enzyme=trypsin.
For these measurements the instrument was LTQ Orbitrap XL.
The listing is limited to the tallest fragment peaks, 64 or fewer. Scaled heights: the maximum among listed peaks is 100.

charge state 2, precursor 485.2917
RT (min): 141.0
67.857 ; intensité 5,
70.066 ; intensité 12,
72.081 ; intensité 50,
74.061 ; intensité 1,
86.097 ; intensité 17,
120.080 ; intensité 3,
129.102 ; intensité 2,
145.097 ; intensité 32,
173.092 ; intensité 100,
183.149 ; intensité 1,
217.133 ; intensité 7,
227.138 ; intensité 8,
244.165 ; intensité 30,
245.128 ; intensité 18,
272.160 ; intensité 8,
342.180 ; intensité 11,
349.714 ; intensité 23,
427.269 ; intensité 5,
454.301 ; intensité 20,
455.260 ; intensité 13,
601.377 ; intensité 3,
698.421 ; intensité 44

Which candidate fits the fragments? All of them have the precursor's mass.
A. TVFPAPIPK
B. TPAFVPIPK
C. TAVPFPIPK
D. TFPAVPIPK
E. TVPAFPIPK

Option C. The b and y ions that match come to 2 for A, 2 for B, 6 for C, 2 for D and 3 for E.

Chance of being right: 99%
Peak labels: y2 = 244.165, y4 = 454.301, y6 = 698.421, y6^2 = 349.714, b2 = 173.092, b3 = 272.160, y1-H2O = 129.102, y2-NH3 = 227.138, a1 = 74.061, a2 = 145.097, internal-PF-CO = 217.133, internal-PF = 245.128, internal-PFP = 342.180, immonium P = 70.066, immonium V = 72.081, immonium L/I = 86.097, immonium F = 120.080